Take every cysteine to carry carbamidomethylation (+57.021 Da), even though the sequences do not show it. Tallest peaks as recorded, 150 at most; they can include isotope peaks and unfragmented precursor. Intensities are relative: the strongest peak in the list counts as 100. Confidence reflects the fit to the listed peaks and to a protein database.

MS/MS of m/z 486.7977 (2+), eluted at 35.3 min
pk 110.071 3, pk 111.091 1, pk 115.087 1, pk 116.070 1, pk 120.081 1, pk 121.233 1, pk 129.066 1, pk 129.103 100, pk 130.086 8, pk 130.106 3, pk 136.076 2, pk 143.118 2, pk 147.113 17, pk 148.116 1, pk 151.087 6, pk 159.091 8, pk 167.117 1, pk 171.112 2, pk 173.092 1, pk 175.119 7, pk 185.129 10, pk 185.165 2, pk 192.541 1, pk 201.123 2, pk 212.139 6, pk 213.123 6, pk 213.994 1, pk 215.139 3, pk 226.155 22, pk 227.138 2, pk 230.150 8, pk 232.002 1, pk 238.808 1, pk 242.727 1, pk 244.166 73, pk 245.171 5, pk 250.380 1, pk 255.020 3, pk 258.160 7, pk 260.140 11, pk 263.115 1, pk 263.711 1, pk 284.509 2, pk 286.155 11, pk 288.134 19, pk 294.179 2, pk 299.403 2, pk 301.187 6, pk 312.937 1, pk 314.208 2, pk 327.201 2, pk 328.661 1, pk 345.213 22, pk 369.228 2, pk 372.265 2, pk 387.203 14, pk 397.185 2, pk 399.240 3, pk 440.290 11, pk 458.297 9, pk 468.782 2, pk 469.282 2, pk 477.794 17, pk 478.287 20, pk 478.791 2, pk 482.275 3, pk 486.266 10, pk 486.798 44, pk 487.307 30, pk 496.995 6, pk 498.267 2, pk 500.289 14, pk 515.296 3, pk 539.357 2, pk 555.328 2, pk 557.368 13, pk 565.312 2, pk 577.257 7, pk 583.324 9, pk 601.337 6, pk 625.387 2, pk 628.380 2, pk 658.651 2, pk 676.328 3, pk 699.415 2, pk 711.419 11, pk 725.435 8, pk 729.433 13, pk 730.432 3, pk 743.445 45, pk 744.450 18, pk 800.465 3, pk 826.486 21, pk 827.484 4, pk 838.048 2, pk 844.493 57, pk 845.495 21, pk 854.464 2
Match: KTWVLTPK - almost certain, 99%
PTMs: none
Molecular formula: C47H77N11O11
Error: +0.5 ppm
Backbone bonds with an ion: 7 of 7
Protein match: Gamma-aminobutyric acid receptor subunit gamma-2 (GABRG2, P18507)
Location: 53-60
Observed mass: 971.581 Da
Order taken from the database: none
Annotation: 129.103 is y1-18, 130.086 is y1-17, 130.106 is y1-18 M+1, 147.113 is y1, 148.116 is y1 M+1, 159.091 is imm(W), 212.139 is b2-18, 213.123 is b2-17, 215.139 is internal LT, 226.155 is y2-18, 227.138 is y2-17, 230.150 is b2, 244.166 is y2, 245.171 is y2 M+1, 258.160 is internal WV-28, 260.140 is internal TW-28, 286.155 is internal WV, 288.134 is internal TW, 314.208 is internal VLT, 327.201 is y3-18, 345.213 is y3, 387.203 is internal TWV, 399.240 is internal WVL, 440.290 is y4-18, 458.297 is y4, 477.794 is precursor-18^2, 478.287 is precursor-17^2, 478.791 is precursor-17^2 M+1, 486.798 is precursor^2, 487.307 is a4, 498.267 is b4-17, 500.289 is internal TWVL, 515.296 is b4, 539.357 is y5-18, 557.368 is y5, 628.380 is b5, 711.419 is b6-18, 725.435 is y6-18, 729.433 is b6, 730.432 is b6 M+1, 743.445 is y6, 744.450 is y6 M+1, 826.486 is b7, 827.484 is b7 M+1, 844.493 is y7, 845.495 is y7 M+1

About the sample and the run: The sample was prepared from Homo sapiens. The fragments were produced by HCD.